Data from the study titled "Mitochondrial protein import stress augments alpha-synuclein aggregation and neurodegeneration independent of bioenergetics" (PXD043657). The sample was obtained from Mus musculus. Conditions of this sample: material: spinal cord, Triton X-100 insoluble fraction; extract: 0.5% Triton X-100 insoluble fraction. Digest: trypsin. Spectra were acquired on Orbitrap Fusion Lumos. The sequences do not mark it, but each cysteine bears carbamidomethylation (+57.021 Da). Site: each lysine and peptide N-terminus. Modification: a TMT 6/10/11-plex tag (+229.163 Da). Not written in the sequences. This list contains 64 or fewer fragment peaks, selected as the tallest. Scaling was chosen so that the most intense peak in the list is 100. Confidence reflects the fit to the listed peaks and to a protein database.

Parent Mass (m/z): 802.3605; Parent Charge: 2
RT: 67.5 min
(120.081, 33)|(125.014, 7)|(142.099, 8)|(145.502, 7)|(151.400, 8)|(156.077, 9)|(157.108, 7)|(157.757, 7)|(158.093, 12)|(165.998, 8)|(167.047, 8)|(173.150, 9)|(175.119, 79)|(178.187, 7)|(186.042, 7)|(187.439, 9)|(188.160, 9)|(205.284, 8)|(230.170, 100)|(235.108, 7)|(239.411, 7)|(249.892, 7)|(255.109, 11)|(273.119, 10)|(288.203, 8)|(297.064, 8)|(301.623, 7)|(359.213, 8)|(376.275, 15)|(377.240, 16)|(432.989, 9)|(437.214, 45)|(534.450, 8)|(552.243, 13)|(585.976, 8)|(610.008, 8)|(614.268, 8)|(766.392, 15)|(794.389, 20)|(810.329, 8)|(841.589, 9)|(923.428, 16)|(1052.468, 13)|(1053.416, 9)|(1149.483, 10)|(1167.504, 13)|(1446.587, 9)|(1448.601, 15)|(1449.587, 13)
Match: FSSGGEEEDFDR
Assignment confidence: firm
Next best: n/a
Formula: C65[13C]4H99N16[15N]O27 | Calculated monoisotopic mass: 1602.7001 Da | Share of listed intensity explained: 60% | Bonds covered: 7 of 11 | Protein: Actin-binding LIM protein 3 (Ablim3, Q69ZX8) | Species: Mus musculus | Neutral mass: 1602.706 Da
What each peak is: 120.081 Imm-F; 157.108 y1-H2O; 158.093 y1-NH3; 175.119 y1; 230.170 whole tag; 273.119 y2-NH3; 377.240 b1; 437.214 y3; 552.243 y4; 766.392 a6; 794.389 b6; 810.329 y6; 923.428 b7; 1052.468 b8; 1053.416 y9; 1149.483 b9-H2O; 1167.504 b9